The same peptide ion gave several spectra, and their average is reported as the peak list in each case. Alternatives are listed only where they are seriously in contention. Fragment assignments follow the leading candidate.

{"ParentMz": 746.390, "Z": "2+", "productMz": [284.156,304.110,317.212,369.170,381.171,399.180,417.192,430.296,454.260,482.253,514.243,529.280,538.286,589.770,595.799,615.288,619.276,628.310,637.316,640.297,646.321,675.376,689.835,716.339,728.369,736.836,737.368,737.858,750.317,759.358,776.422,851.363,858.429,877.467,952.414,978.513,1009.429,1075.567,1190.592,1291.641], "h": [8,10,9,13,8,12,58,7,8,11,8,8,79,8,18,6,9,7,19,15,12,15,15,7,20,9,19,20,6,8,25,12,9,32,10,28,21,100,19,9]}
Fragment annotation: 317.212 y3, 430.296 y4, 675.376 y6, 776.422 y7, 877.467 y8, 978.513 y9, 1075.567 y10, 538.286 y10^2+, 1190.592 y11, 595.799 y11^2+, 1291.641 y12, 646.321 y12^2+, 689.835 y13^2+, 417.192 b4, 514.243 b5, 615.288 b6, 716.339 b7, 529.280 y10-H2O^2+, 637.316 y12-H2O^2+, 284.156 b3-H2O, 399.180 b4-H2O, 737.368 precursor-H2O^2+, 737.858 precursor-NH3^2+, 304.110 internal-STD
Hits:
1) LSTDPTTTNMLVAK (0.99)
Monoisotopic mass: 1490.7650 Da

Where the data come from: The specimen is from Zea mays. Fragment ions were generated by CID.